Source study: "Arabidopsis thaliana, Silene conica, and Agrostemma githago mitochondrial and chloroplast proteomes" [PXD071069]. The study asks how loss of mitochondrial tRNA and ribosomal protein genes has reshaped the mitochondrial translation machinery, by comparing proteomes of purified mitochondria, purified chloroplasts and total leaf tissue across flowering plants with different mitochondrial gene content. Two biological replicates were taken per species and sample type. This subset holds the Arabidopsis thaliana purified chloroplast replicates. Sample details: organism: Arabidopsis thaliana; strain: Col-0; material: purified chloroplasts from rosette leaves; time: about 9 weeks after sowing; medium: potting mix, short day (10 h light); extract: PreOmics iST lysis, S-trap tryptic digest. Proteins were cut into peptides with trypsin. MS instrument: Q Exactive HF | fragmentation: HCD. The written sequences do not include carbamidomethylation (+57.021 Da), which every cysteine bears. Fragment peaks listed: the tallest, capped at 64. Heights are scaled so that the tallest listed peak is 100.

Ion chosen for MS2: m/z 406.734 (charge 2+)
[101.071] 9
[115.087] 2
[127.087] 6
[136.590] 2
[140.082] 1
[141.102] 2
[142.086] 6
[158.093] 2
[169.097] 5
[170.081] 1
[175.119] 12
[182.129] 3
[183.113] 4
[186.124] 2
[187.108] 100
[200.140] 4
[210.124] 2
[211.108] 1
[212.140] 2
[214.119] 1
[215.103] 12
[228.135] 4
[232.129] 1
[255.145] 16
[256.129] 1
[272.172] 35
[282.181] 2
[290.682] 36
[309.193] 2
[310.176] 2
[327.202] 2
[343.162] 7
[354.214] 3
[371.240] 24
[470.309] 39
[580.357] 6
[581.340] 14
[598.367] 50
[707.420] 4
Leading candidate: DVQVVPR (prob. 99%)
Elemental formula: C35H61N11O11; Calculated mass: 811.4552 Da; Share of listed intensity explained: 78%; Backbone bonds with an ion: 5 of 6; Measured neutral mass: 811.453 Da
Ions assigned: 175.119 y1, 272.172 y2, 371.240 y3, 470.309 y4, 598.367 y5, 215.103 b2, 343.162 b3, 158.093 y1-NH3, 255.145 y2-NH3, 354.214 y3-NH3, 581.340 y5-NH3, 187.108 a2, 200.140 internal-VQ-CO, 228.135 internal-VQ, 327.202 internal-VQV, 101.071 imm Q